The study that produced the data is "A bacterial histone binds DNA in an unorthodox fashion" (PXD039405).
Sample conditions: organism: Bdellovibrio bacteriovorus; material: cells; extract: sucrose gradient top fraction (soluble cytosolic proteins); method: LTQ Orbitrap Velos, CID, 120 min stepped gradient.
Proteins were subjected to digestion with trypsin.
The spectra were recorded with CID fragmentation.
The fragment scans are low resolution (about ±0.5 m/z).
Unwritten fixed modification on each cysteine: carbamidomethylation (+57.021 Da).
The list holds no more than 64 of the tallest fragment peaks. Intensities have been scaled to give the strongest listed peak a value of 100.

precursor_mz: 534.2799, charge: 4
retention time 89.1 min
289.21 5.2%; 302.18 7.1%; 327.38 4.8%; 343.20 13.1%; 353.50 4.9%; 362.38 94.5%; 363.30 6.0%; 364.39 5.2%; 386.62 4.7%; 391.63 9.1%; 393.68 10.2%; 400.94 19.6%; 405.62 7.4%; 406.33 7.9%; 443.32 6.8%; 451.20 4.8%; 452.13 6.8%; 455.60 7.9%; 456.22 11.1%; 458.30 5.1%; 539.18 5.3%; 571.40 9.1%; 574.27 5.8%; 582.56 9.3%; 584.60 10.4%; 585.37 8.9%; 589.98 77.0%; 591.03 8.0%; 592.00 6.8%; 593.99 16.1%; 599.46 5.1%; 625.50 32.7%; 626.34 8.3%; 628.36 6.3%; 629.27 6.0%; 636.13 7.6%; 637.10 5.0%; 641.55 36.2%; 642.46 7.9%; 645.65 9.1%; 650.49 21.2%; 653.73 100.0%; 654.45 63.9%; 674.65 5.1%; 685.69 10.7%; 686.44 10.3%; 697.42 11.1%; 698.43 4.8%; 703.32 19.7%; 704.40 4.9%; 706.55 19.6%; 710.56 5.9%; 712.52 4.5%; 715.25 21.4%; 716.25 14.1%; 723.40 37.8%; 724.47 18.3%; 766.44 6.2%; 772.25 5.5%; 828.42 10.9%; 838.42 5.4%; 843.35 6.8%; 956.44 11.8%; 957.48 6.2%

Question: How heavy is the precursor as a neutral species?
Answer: First m/z − 1.00728, then × 4: 2133.090 Da.

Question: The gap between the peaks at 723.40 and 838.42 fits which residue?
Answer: Between the peaks lies a gap of 115.02, matching aspartate (D), for which the residue mass is 115.03.

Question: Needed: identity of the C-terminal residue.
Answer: Residue: arginine (R).

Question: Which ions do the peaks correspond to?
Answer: 289.21 = y2 | 539.18 = y4 | 723.40 = y6 | 362.38 = y6^2+ | 838.42 = y7 | 589.98 = y10^2+ | 393.68 = y10^3+ | 625.50 = y11^2+ | 653.73 = y12^2+ | 710.56 = y13^2+ | 571.40 = b5 | 628.36 = b6 | 715.25 = b7 | 828.42 = b8 | 956.44 = b10 | 706.55 = b14^2+ | 697.42 = b14-18^2+ or b7-18 | 724.47 = y6 isotope | 957.48 = b10 isotope

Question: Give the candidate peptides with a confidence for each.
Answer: {"IDRGEGSLGALINDPSIHNR": 0.99}

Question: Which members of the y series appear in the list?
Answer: y2, y4, y6, y7, y10, y11, y12 and y13.

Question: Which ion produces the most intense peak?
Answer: The peak at m/z 653.73 belongs to y12^2+, i.e. the last 12 residues (GALINDPSIHNR), charge 2+.

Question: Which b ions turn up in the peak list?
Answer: b5, b6, b7, b8, b10 and b14.

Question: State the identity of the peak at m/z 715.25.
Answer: At m/z 715.25: b7, corresponding to the first 7 residues (IDRGEGS), charge 1+.